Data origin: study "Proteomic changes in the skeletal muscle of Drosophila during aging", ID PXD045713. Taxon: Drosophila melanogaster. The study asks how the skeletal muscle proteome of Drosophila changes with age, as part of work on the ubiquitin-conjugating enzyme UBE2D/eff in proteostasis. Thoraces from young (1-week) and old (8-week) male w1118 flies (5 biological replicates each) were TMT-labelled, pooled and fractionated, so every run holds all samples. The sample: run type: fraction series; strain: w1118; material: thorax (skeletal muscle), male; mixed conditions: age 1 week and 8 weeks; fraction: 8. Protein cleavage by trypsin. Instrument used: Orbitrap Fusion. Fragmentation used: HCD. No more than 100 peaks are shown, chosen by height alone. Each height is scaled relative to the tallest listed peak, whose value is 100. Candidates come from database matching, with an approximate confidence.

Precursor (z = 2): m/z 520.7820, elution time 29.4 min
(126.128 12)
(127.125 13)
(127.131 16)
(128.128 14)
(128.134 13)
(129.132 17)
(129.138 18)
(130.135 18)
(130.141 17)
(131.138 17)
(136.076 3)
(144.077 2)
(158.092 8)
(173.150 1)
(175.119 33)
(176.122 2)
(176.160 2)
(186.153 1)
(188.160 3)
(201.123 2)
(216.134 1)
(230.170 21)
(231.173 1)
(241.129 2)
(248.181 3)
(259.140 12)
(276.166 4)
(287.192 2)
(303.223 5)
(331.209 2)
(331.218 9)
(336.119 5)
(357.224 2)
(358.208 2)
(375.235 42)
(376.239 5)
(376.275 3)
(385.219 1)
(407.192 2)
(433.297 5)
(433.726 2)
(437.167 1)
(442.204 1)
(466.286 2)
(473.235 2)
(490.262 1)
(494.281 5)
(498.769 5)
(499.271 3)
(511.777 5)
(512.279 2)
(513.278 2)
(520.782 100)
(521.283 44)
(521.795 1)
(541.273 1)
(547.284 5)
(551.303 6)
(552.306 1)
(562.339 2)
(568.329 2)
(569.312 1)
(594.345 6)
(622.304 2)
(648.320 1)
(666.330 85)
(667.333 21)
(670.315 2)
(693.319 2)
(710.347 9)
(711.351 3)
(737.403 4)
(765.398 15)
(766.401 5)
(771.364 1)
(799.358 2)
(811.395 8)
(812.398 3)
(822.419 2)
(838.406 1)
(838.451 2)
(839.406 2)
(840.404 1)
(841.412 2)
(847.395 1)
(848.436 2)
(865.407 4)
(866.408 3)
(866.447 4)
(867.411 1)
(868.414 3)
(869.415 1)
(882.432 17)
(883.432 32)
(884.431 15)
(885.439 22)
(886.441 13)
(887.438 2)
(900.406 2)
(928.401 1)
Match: [TMT6plex]-TYGDVTR
Probability correct: 0.99
Mods: a TMT 6/10/11-plex tag on the N-terminus
Formula: C42[13C]4H74N11[15N]O15
Theoretical neutral mass: 1039.5501 Da
Share of listed intensity explained: 76%
Cleavages seen: 6 of 6
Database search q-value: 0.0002
Observed mass: 1039.549 Da
Ion assignments: 126.128 [reporter]; 127.125 [reporter]; 127.131 [reporter]; 128.128 [reporter]; 128.134 [reporter]; 129.132 [reporter]; 129.138 [reporter]; 130.135 [reporter]; 130.141 [reporter]; 131.138 [reporter]; 136.076 [imm(Y)]; 158.092 [y1-NH3]; 175.119 [y1]; 176.122 [y1 13C]; 201.123 [internal VT]; 230.170 [cleaved tag]; 231.173 [cleaved tag 13C]; 259.140 [y2-NH3]; 276.166 [y2]; 303.223 [a1]; 331.218 [b1]; 336.119 [internal YGD]; 357.224 [y3-H2O]; 358.208 [y3-NH3]; 375.235 [y3]; 376.239 [y3 13C]; 466.286 [a2]; 473.235 [y4-NH3]; 490.262 [y4]; 494.281 [b2]; 511.777 [precursor-H2O++]; 512.279 [precursor-H2O++ 13C]; 520.782 [precursor++]; 521.283 [precursor++ 13C]; 547.284 [y5]; 551.303 [b3]; 552.306 [b3 13C]; 648.320 [b4-H2O]; 666.330 [b4]; 667.333 [b4 13C]; 693.319 [y6-NH3]; 710.347 [y6]; 711.351 [y6 13C]; 737.403 [a5]; 765.398 [b5]; 766.401 [b5 13C]; 838.451 [a6]; 848.436 [b6-H2O]; 866.447 [b6]